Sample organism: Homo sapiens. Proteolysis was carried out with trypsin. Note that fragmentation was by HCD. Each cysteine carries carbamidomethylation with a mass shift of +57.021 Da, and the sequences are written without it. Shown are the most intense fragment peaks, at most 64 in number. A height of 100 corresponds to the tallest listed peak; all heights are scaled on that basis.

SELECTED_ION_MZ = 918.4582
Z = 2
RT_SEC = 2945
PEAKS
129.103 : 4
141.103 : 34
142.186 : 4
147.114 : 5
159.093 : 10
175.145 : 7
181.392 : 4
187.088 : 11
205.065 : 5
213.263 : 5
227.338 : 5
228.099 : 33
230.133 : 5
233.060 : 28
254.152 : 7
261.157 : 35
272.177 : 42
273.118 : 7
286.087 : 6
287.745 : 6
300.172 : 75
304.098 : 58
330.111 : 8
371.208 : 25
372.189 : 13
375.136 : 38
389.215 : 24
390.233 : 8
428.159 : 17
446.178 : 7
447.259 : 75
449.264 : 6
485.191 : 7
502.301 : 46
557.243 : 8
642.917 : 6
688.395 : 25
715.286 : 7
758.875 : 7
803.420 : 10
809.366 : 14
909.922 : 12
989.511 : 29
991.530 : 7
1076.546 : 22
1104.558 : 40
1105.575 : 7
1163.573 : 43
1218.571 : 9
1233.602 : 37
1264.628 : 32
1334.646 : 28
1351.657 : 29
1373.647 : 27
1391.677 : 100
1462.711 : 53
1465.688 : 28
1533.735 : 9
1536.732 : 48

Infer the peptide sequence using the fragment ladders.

Neutral precursor mass: 1834.902 Da, from m/z 918.4582 at charge 2+.

For the y series, read from the C-terminus and start from water plus a proton (19.018):
y1 147.114: +128.096 = K
y2 261.157: +114.043 = N
y3 389.215: +128.058 = Q
y4 502.301: +113.086 = L/I
y ion 688.395: +186.094 = tentatively W, or S + V, order unknown
y ion 803.420: +115.025 = D
y ion 989.511: +186.091 = W
y ion 1076.546: +87.035 = S
y ion 1163.573: +87.027 = S
y ion 1264.628: +101.055 = T
y ion 1351.657: +87.029 = S
y ion 1465.688: +114.031 = N
y ion 1536.732: +71.044 = A
Step from the final y ion to the whole peptide (MH+): 299.18 = tentatively L/I + W, order unknown

b-ion ladder, read starting at the N-terminus, from a single proton (1.007):
b2 300.172: +299.165 = tentatively L/I + W, order unknown
b3 371.208: +71.036 = A

From these steps alone: <299.165>ANSTSSWD<186.094>LQNK. I and L are not distinguished.

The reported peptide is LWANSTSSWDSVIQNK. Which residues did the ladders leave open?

LW accounts for the 299.165 gap (calc. 299.163).
SV accounts for the 186.094 gap (calc. 186.100).
The whole peptide comes to 1834.885 Da, against 1834.902 measured.

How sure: confident, 99%
Peaks accounted for:
129.103 → y1-H2O
147.114 → y1
159.093 → imm W
261.157 → y2
272.177 → a2
273.118 → int ANS
300.172 → b2
371.208 → b3
372.189 → y3-NH3
389.215 → y3
502.301 → y4
688.395 → y6
803.420 → y7
989.511 → y8
1076.546 → y9
1163.573 → y10
1264.628 → y11
1334.646 → y12-NH3
1351.657 → y12
1465.688 → y13
1536.732 → y14